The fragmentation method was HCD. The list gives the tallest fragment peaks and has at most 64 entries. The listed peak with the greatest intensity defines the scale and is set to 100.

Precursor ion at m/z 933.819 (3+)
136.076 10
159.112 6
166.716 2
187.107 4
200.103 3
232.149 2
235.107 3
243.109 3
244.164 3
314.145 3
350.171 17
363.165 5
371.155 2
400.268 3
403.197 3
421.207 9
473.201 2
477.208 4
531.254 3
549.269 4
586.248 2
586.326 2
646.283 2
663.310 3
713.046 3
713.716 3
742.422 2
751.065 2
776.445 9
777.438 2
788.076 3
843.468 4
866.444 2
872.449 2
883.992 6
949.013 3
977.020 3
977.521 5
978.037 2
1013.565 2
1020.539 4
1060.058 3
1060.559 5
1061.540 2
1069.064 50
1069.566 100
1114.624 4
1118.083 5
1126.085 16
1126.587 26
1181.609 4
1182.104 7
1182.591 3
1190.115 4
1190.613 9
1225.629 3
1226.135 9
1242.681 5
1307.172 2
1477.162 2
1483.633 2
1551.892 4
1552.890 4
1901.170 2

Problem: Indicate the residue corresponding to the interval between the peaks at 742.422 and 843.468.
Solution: The observed gap, 101.046, agrees with the residue mass of threonine (T), 101.048.

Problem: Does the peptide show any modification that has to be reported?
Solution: The answer is no.

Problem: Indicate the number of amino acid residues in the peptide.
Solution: The peptide has 26 residues.

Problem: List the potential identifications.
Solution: SVYAQNPSGESQPLVQTAVTNIDRPK
Probability: 0.99

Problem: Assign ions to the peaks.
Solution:
- 1069.566: y20^2+i
- 1069.064: y20^2
- 1126.587: y21^2+i
- 350.171: b3
- 1126.085: y21^2
- 136.076: imm Y
- 1190.613: y22^2+i
- 1226.135: y23^2+i
- 776.445: y14^2
- 421.207: b4
- 1182.104: y22-17^2+i
- 883.992: y16^2
- 159.112: a2
- 363.165: internal YAQ
- 1242.681: y11
- 977.521: y18^2+i
- 1060.559: y20-17^2
- 1114.624: y10
- 187.107: b2
- 1552.890: y14+i
- 1020.539: y19^2
- 1181.609: y22-17^2
- 477.208: internal YAQN
- 549.269: b5
- 1551.892: y14
- 1190.115: y22^2
- 843.468: y7
- 1225.629: y23^2
- 235.107: internal YA
- 243.109: internal QN
- 400.268: y3
- 977.020: y18^2
- 244.164: y2
- 200.103: internal AQ
- 663.310: b6
- 403.197: b4-18
- 314.145: internal AQN
- 1060.058: y20-18^2
- 531.254: b5-18
- 1307.172: y24^2
- 646.283: b6-17
- 742.422: y6
- 1013.565: y9
- 371.155: internal PSGE
- 586.248: internal PSGESQ

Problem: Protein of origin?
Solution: Fibronectin (FN1, P02751), residues 1702 to 1727.

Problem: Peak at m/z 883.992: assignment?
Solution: The ion observed at m/z 883.992 is y16^2. It represents the last 16 residues (SQPLVQTAVTNIDRPK), charge 2+.

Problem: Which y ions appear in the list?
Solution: y2, y3, y6, y7, y9, y10, y11, y14, y16, y18, y19, y20, y21, y22, y23 and y24.

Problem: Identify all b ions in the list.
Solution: b2, b3, b4, b5 and b6.